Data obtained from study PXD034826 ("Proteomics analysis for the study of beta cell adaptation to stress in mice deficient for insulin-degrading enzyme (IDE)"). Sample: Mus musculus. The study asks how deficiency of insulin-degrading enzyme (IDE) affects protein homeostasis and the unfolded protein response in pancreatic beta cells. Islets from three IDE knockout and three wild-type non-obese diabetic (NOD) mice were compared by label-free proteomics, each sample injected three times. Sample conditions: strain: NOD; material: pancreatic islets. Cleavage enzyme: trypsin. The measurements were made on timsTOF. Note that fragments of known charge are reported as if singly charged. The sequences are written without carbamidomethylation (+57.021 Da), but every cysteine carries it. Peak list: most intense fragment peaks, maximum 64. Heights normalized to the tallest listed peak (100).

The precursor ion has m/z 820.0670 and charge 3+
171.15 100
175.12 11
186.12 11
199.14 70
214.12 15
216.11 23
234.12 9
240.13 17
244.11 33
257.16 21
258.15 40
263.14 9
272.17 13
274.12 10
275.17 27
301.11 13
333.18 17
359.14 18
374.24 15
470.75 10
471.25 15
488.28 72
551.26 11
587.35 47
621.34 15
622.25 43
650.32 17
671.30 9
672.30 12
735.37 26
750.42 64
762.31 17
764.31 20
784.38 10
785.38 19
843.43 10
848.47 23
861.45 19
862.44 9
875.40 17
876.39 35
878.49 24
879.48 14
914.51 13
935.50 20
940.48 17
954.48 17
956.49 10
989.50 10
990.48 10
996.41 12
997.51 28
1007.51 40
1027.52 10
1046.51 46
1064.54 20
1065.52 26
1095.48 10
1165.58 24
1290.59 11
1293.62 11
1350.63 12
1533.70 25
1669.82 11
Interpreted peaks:
275.17 y2 +QK
374.24 y3 +V
488.28 y4 +N
587.35 y5 +V
750.42 y6 +Y
878.49 y7 +Q
1007.51 y8 +E
1165.58 y10 +GT
199.14 b2 +VV
621.34 b6
735.37 b7 +N
848.47 b8 +L
935.50 b9 +S
1064.54 b10 +Q[+0.9840]
1293.62 b12 +ND
1350.63 b13 +G
257.16 y2-H2O
258.15 y2-NH3
471.25 y4-NH3
861.45 y7-NH3
989.50 y8-H2O
990.48 y8-NH3
1046.51 b10-H2O
171.15 a2
186.12 int VN-CO
214.12 int VN
263.14 int YV
Leading candidate: VVVGEHNLSQ[+0.9840]NDGTEQYVNVQK
P(correct): 85%
Other candidates: VVVGEHNLSQN[+0.9840]DGTEQYVNVQK [10%]
The doubt is over which residue is modified.
Modifications: deamidation on Q10
Calculated mass: 2457.1772 Da
Explained intensity: 57%
Bond coverage: 15 of 21
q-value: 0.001
Protein's organism: Mus musculus
Measured neutral mass: 2457.179 Da
Residues the ladder does not order: V3-H6, N11-D12, Q21-K22